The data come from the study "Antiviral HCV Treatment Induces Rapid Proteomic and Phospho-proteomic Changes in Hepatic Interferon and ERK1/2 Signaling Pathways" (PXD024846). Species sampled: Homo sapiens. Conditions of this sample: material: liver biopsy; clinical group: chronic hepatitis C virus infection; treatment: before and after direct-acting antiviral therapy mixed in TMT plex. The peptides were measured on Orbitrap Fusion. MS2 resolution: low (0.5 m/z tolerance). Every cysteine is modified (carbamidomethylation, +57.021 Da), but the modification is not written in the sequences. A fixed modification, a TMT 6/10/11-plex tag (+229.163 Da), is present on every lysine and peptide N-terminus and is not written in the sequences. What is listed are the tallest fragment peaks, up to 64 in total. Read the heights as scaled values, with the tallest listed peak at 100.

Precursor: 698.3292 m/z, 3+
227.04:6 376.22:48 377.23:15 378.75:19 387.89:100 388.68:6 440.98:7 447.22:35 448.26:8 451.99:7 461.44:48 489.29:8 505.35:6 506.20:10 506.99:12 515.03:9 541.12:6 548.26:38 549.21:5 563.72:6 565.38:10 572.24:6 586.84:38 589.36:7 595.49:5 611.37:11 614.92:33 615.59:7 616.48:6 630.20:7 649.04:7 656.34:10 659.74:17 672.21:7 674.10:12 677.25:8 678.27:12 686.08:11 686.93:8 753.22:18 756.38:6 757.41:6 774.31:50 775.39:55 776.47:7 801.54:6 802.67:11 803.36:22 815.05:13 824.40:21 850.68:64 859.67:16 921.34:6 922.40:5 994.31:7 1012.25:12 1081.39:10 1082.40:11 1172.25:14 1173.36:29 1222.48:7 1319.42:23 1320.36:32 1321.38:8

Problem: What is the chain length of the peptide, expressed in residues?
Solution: Its length is 13 residues.

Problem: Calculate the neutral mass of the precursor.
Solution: 2091.966 Da, from (m/z − 1.00728) × 3.

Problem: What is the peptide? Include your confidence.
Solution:
  EPS(ph)M(ox)ELCFPETAK, probability 99%

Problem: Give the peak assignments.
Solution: y1+ (376.22) | y1+ iso1 (377.23) | y5++ (387.89) | y2+ (447.22) | y2+ iso1 (448.26) | y6++ (461.44) | b6++ (506.99) | y7++ (541.12) | y3+ (548.26) | y3+ iso1 (549.21) | b7++ (586.84) | b8-H3PO4++ (611.37) | b9-H3PO4++ (659.74) | b4-H3PO4+ (672.21) | y4+ (677.25) | b4-NH3+ (753.22) | y5-H2O+ (756.38) | y5-NH3+ (757.41) | y5+ (774.31) | y6+ (921.34) | b6-H2O+ (994.31) | b6+ (1012.25) | y7+ (1081.39) | b7+ (1172.25) | b8+ (1319.42)

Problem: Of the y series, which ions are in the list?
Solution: y1, y2, y3, y4, y5, y6 and y7.

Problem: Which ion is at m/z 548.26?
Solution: m/z 548.26 corresponds to y3+, i.e. the last 3 residues (TAK), charge 1+.